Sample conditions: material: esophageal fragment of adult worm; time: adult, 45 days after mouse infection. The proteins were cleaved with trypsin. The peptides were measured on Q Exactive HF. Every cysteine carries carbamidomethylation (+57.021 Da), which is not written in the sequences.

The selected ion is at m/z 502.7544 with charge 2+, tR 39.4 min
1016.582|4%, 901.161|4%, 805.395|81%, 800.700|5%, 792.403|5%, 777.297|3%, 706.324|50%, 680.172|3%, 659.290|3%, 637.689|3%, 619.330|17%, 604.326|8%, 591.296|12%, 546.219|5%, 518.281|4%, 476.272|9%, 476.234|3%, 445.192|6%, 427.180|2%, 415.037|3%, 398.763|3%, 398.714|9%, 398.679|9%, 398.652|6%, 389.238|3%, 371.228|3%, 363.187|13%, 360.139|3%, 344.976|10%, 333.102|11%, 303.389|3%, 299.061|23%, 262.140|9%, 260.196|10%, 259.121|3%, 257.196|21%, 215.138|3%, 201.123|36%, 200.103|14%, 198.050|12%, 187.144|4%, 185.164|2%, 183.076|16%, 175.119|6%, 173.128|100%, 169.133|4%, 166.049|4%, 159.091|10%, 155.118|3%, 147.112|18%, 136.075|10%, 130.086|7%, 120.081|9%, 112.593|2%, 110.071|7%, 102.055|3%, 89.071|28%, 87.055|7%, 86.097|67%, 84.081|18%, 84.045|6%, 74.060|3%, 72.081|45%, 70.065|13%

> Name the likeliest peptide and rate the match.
{"AQWTEELK": 0.99}

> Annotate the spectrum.
- y1+, 147.112
- y2+, 260.196
- y3+, 389.238
- y4+, 518.281
- y5+, 619.330
- b2+, 200.103
- y1-NH3+, 130.086
- y3-H2O+, 371.228
- b2-NH3+, 183.076
- internal TEE, 360.139
- internal WTEE, 546.219
- imm(T), 74.060
- imm(E-H2O), 84.045
- imm(K-NH3), 84.081
- imm(L/I), 86.097
- imm(E), 102.055
- imm(W), 159.091

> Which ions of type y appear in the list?
y1, y2, y3, y4 and y5.

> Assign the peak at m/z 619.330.
The ion y5+ gives the peak at m/z 619.330; it corresponds to the last 5 residues (TEELK), charge 1+.

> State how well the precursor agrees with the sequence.
Error in ppm: -3.2 (calculated m/z 502.7560).